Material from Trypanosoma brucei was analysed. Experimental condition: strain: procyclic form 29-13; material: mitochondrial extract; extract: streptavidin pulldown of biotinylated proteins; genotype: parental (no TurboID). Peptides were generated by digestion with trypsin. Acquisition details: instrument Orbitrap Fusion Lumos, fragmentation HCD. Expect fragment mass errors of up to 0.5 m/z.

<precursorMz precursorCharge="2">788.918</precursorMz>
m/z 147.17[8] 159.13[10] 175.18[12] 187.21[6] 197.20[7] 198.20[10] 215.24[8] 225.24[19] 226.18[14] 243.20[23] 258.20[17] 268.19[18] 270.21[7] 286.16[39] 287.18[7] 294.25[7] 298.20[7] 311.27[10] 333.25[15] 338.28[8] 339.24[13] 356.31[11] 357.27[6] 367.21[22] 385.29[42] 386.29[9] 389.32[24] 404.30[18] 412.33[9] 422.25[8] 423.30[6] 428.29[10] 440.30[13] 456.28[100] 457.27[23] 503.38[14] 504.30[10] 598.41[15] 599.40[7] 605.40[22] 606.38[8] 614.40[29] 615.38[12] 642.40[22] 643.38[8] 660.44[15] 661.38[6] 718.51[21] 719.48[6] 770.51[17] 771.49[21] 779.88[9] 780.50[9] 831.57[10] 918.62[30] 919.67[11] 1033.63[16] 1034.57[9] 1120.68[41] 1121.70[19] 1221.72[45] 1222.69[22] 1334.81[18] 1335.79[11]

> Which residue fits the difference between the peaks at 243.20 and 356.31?
Here the gap is 113.11, a match for leucine or isoleucine (L/I) with its residue mass of 113.08.

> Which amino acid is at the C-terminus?
Arginine [R].

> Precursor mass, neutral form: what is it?
Result 1575.821 Da; calc: (m/z − 1.00728) × 2.

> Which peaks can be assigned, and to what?
175.18 = y(1)+, 389.32 = y(3)+, 605.40 = y(5)+, 718.51 = y(6)+, 831.57 = y(7)+, 918.62 = y(8)+, 1033.63 = y(9)+, 1120.68 = y(10)+, 1221.72 = y(11)+, 1334.81 = y(12)+, 243.20 = b(2)+, 356.31 = b(3)+, 270.21 = y(2)-H2O+, 225.24 = b(2)-H2O+, 338.28 = b(3)-H2O+, 339.24 = b(3)-NH3+, 440.30 = b(4)-NH3+, 642.40 = b(6)-NH3+, 215.24 = a(2)+, 779.88 = precursor-H2O++, 606.38 = y(5)+ isotope, 643.38 = b(6)-NH3+ isotope, 719.48 = y(6)+ isotope, 919.67 = y(8)+ isotope, 1034.57 = y(9)+ isotope, 1121.70 = y(10)+ isotope, 1222.69 = y(11)+ isotope, 1335.79 = y(12)+ isotope

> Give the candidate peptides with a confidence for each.
QNLTSDSLITDTLR
How sure: confident
Lower-ranked matches: none found

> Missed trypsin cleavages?
Missed sites: 0.